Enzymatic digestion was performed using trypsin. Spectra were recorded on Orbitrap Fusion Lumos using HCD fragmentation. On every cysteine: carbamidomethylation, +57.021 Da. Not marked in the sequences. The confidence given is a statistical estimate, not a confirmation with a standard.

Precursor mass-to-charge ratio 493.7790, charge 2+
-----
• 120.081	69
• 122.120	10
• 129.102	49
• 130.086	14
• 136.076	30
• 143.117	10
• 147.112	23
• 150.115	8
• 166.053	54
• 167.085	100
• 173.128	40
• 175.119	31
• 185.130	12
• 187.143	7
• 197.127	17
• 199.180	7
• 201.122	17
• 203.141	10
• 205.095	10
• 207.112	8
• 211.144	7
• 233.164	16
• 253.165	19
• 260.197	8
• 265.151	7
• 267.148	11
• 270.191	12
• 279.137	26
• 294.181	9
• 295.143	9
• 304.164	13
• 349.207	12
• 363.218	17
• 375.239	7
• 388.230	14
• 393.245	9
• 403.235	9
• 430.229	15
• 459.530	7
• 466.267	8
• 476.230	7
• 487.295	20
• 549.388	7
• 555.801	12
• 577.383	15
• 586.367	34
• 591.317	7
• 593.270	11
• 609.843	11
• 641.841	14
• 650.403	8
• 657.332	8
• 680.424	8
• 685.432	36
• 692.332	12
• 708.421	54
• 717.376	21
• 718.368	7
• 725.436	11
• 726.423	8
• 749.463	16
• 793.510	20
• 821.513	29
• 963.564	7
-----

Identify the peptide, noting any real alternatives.
LRPPIMIM[+15.9949]
Certainty: 0.95

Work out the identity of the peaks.
166.053 y1 | 279.137 y2 | 717.376 y6 | 270.191 b2 | 577.383 b5 | 708.421 b6 | 821.513 b7 | 253.165 b2-NH3 | 549.388 a5 | 680.424 a6 | 793.510 a7

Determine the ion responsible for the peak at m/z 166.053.
m/z 166.053 is identified as y1, representing the last residue (M), charge 1+.

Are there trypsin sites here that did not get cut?
Zero.

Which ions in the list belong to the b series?
b2, b5, b6 and b7.